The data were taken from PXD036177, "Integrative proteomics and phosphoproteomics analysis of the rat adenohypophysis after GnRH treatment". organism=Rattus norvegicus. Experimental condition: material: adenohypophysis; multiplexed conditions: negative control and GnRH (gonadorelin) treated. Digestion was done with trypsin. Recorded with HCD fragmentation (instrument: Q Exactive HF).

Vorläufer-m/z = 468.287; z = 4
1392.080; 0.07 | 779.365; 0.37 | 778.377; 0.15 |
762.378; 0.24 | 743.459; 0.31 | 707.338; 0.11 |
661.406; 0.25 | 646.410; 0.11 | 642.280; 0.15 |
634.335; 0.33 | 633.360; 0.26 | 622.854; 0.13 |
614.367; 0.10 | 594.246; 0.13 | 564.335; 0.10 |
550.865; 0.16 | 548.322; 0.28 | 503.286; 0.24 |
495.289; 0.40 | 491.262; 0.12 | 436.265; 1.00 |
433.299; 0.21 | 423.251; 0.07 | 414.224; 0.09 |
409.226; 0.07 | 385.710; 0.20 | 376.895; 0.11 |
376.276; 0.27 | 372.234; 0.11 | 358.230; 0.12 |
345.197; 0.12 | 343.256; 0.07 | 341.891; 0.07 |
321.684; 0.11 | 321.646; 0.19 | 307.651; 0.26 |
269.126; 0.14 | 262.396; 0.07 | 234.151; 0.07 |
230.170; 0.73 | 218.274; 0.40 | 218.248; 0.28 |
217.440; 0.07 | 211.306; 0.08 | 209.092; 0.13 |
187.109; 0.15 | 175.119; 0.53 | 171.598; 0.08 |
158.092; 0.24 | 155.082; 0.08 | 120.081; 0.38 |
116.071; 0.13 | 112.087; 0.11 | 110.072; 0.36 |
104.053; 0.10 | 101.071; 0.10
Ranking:
* (tmt)-QHFQK(tmt)PGNVK(tmt)	high
Monoisotopic mass: 1869.1193 Da
Intensity explained: 33%
Cleavages seen: 7 of 9
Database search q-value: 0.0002
Measured neutral mass: 1869.119 Da
Peak assignments: 101.071 [Q immonium], 110.072 [H immonium], 120.081 [F immonium], 230.170 [tag ion], 269.126 [internal PGN], 321.684 [b_3 2+], 358.230 [b_1], 372.234 [y_5 2+], 376.276 [y_1], 385.710 [b_4 2+], 495.289 [b_2], 550.865 [y_6 2+], 564.335 [b_5 2+], 614.367 [a_3], 646.410 [y_4], 743.459 [y_5]